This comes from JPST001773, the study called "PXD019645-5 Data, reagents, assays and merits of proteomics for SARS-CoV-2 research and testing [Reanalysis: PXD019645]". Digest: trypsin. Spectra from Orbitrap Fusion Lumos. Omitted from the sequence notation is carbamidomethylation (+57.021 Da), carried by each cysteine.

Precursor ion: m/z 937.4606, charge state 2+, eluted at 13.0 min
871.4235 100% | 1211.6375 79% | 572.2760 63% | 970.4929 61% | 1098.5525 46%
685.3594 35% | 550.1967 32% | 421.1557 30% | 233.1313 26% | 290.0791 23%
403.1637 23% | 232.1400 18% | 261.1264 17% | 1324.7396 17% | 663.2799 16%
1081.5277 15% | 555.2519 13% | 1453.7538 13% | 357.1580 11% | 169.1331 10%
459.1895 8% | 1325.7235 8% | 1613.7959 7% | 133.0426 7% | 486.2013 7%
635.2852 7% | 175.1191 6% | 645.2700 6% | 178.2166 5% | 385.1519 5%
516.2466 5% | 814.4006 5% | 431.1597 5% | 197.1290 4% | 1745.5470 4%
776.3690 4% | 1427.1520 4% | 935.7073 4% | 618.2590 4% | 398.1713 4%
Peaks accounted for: 133.0426 Imm-C(cam) | 175.1191 y1 | 197.1290 b2-64 | 232.1400 y2 | 233.1313 a2 | 261.1264 b2 | 290.0791 int(CE) | 357.1580 b3-64 | 385.1519 int(LCE-18) | 403.1637 int(LCE) | 421.1557 b3 | 486.2013 b4-64 | 516.2466 int(LCEI) | 550.1967 b4 | 555.2519 y5-17 | 572.2760 y5 | 635.2852 a5 | 645.2700 b5-18 | 663.2799 b5 | 685.3594 y6 | 776.3690 b6 | 814.4006 y7 | 871.4235 y8 | 970.4929 y9 | 1081.5277 y10-17 | 1098.5525 y10 | 1211.6375 y11 | 1324.7396 y12 | 1453.7538 y13 | 1613.7959 y14
Top hit: M[+15.9949]LCEILQVGELPNEGR
Chance of being right: 0.99
Elemental formula: C78H132N22O27S2 | Calculated mass: 1872.9074 Da | Precursor error: -0.4 ppm | Explained intensity: 93% | Cleavages seen: 12 of 15 | Observed mass: 1872.907 Da | Residues the ladder does not order: M1-L2, P12-E14